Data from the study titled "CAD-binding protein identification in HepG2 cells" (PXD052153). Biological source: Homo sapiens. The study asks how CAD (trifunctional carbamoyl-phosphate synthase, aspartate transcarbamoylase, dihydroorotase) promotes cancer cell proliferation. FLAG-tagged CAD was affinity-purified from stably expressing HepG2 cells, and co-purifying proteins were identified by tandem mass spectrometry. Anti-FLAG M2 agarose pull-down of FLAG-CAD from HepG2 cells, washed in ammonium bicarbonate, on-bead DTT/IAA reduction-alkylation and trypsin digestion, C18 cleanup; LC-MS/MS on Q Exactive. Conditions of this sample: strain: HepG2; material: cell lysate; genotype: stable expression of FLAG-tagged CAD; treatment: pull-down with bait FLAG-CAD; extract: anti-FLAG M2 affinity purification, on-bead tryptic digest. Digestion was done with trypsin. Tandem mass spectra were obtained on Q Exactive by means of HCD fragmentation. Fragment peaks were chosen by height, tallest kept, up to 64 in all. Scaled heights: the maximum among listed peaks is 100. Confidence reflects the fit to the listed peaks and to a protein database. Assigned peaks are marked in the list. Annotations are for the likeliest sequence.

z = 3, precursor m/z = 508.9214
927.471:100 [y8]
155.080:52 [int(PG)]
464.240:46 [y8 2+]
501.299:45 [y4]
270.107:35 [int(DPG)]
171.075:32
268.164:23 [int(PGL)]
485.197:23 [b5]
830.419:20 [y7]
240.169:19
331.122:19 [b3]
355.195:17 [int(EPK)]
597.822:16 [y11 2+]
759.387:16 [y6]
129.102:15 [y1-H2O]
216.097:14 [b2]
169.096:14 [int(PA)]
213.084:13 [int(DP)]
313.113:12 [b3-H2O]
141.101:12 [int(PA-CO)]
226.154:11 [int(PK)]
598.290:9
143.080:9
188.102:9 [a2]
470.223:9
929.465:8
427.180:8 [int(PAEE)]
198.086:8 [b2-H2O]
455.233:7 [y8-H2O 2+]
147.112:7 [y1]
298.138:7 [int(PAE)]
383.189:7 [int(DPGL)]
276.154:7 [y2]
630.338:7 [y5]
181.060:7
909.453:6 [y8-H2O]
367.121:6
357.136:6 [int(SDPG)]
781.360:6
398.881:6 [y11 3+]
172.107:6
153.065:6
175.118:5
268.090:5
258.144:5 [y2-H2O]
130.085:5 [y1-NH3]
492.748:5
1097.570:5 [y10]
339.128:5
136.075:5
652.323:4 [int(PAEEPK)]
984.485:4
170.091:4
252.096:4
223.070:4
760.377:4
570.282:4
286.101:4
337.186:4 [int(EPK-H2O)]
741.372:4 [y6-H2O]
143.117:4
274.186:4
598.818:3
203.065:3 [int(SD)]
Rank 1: [Carbamidomethyl]-ASDPGLPAEEPKEK (75%)